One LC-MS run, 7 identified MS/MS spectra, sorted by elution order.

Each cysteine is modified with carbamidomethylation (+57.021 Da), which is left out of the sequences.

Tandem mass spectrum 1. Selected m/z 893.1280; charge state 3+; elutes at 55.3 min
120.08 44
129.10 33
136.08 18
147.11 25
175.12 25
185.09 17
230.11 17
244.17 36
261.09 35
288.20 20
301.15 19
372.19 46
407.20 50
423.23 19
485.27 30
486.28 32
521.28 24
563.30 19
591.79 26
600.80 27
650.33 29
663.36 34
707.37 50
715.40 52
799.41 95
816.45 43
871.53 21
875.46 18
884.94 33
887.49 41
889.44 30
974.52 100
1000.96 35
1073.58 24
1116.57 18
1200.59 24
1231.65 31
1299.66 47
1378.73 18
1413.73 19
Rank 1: SSPVERPSTSTAVFGTVSATPSSSLPK
Conf.: high
Runners-up: -
Measured neutral mass: 2676.362 Da; Residues whose order the peaks leave open: S1-A12, G15-T16, P21-L25
Peak labels: imm(F) at 120.08; y1-H2O at 129.10; y1 at 147.11; int(SP) at 185.09; y2 at 244.17; b12-H2O^2 at 591.79; b12^2 at 600.80; b13^2 at 650.33; y7 at 715.40; y8-NH3 at 799.41; y8 at 816.45; y9 at 887.49; y10 at 974.52; y11 at 1073.58; b12 at 1200.59; y13 at 1231.65; b13 at 1299.66; y14 at 1378.73

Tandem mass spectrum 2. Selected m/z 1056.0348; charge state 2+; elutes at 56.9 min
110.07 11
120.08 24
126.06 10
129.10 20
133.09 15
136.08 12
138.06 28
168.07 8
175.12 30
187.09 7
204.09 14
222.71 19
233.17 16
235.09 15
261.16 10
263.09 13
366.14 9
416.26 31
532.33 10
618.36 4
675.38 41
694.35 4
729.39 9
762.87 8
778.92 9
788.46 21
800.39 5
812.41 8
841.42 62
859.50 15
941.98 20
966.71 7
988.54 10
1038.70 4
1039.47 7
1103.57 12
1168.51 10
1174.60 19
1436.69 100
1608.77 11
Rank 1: AFTARKMMADEALGSGLVSR
Conf.: high
Runners-up: -
Measured neutral mass: 2110.055 Da; Residues whose order the peaks leave open: A1-M8, S15-S19
Peak labels: imm(F) at 120.08; y1 at 175.12; int(MM-CO) at 235.09; int(MM) at 263.09; y6 at 618.36; y7 at 675.38; y8 at 788.46; y9 at 859.50; y10 at 988.54; y11 at 1103.57; y12 at 1174.60

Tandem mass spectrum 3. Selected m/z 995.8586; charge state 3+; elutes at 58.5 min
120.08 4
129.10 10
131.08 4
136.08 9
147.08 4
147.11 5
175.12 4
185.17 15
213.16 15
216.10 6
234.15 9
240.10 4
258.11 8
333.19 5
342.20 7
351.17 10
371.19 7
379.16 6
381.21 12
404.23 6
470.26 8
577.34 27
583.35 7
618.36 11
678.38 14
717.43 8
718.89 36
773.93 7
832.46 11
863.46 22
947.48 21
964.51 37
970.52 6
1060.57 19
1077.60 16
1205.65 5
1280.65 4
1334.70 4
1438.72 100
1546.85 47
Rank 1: [+42.0106]-LTSIKIRGTYSERSAGYLDDVTLASAR
Conf.: high
Runners-up: -
Measured neutral mass: 2984.554 Da; Residues whose order the peaks leave open: L1-R13, S14-A15, G16-Y17, T22-L23, S25-A26
Peak labels: imm(Y) at 136.08; y1 at 175.12; int(SAG) at 216.10; y3 at 333.19; int(SAGY) at 379.16; y4 at 404.23; y6 at 618.36; y7 at 717.43; y8 at 832.46; y9 at 947.48; y10 at 1060.57; y12 at 1280.65; y14 at 1438.72

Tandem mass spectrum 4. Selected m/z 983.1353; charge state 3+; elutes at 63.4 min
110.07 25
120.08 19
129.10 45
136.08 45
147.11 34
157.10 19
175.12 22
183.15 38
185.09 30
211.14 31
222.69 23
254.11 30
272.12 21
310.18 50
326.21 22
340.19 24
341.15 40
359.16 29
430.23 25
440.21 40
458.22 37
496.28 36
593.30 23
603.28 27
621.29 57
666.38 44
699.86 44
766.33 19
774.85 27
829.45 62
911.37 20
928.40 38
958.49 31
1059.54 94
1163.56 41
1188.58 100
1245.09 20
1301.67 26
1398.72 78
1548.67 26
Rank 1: PSSSVYPTKDEENNPLETEYGLSVYK as its M+1 isotope
Conf.: high
Runners-up: -
Measured neutral mass: 2946.384 Da (M+1 peak); Residues whose order the peaks leave open: P1-S2, P7-N14, G21-L22, S23-V24
Peak labels: y1-H2O at 129.10; imm(Y) at 136.08; y1 at 147.11; a2 at 157.10; int(PL-CO) at 183.15; b2 at 185.09; int(PL) at 211.14; b3-H2O at 254.11; b3 at 272.12; y2 at 310.18; int(PLE) at 340.19; b4-H2O at 341.15; b4 at 359.16; a5 at 430.23; b5-H2O at 440.21; b5 at 458.22; y4 at 496.28; a6 at 593.30; b6-H2O at 603.28; b6 at 621.29; y6 at 666.38; y12^2 at 699.86; b14-NH3^2 at 766.33; b14^2 at 774.85; y7 at 829.45; y8 at 958.49; y9 at 1059.54; y20^2 at 1163.56; y10 at 1188.58; y21^2 at 1245.09; y11 at 1301.67; y12 at 1398.72; b14 at 1548.67

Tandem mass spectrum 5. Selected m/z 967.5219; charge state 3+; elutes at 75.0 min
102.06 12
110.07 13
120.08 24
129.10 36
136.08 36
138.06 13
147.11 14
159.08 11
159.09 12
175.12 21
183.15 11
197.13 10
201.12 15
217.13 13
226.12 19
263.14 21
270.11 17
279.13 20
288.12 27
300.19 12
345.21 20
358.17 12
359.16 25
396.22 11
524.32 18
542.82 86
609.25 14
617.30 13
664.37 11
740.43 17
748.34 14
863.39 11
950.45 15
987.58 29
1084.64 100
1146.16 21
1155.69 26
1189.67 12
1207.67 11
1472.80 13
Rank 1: ASEAYSPQGLKPVVSTEAPPIIFATPTK as its M+1 isotope
Conf.: high
Runners-up: -
Measured neutral mass: 2899.544 Da (M+1 peak); Residues whose order the peaks leave open: A1-S2, P7-V14, S15-E17, P20-I22, F23-T25, P26-T27
Peak labels: imm(E) at 102.06; imm(F) at 120.08; y1-H2O at 129.10; imm(Y) at 136.08; y1 at 147.11; b2 at 159.08; int(PV) at 197.13; int(PQ) at 226.12; b3-H2O at 270.11; b3 at 288.12; y3 at 345.21; b4 at 359.16; int(PQGL) at 396.22; int(PQGLK) at 524.32; y10^2 at 542.82; b6 at 609.25; y6 at 664.37; y9 at 987.58; y10 at 1084.64; y22^2 at 1146.16; y11 at 1155.69; y23^2 at 1189.67; y14 at 1472.80

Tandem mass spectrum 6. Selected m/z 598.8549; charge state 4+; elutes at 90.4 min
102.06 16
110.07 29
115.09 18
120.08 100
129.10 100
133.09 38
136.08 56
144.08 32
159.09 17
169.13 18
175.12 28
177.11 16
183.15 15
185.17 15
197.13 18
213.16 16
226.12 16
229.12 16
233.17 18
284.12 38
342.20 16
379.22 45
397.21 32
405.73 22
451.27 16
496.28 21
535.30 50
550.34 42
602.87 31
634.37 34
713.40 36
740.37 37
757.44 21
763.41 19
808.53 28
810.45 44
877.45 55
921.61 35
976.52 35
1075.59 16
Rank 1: KKLEPVLLPGEIVVNEVNFVR
Conf.: very high
Runners-up: -
Measured neutral mass: 2391.390 Da; Residues whose order the peaks leave open: L3-L7, P9-E11, N18-V20
Peak labels: imm(E) at 102.06; imm(F) at 120.08; b2^2 at 129.10; int(PV-CO) at 169.13; y1 at 175.12; int(VL-CO) at 185.17; int(PV) at 197.13; int(VL) at 213.16; int(EV) at 229.12; int(PGE) at 284.12; int(EIV) at 342.20; int(LPGE) at 397.21; int(PGEIV) at 496.28; y4 at 535.30; b11^2 at 602.87; y5 at 634.37; y6 at 763.41; b7 at 808.53; y7 at 877.45; b8 at 921.61; y8 at 976.52; y9 at 1075.59

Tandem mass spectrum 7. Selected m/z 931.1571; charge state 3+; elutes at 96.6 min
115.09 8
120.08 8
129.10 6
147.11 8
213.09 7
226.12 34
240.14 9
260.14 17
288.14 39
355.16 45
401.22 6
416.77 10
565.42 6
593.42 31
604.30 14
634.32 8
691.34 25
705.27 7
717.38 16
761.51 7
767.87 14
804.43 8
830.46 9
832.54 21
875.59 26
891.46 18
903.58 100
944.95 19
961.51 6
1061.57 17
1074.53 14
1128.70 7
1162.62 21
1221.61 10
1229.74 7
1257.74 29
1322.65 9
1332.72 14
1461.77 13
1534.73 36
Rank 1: LRPLIPAAAPQEPDTFEDIINDVEK
Conf.: very high
Runners-up: -
Measured neutral mass: 2790.449 Da; Residues whose order the peaks leave open: L1-I5, P6-A7, P10-Q11, P13-D14, E17-D18, N21-E24
Peak labels: imm(F) at 120.08; y1-H2O at 129.10; y1 at 147.11; int(PD) at 213.09; int(PQ) at 226.12; int(PAA) at 240.14; int(PQE) at 355.16; b8^2 at 416.77; a5 at 565.42; b5 at 593.42; y5 at 604.30; int(PDTFED) at 705.27; y6 at 717.38; b7 at 761.51; y13^2 at 767.87; y7 at 830.46; b8 at 832.54; a9 at 875.59; b9 at 903.58; y16^2 at 944.95; y9 at 1074.53; b11 at 1128.70; y10 at 1221.61; a12 at 1229.74; b12 at 1257.74; y11 at 1322.65; y13 at 1534.73

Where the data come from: The sample was taken from Homo sapiens. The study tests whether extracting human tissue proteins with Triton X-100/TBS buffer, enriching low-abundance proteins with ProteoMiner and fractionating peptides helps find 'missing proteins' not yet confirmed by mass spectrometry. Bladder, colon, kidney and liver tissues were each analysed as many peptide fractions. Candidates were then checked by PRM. Fragmented using HCD.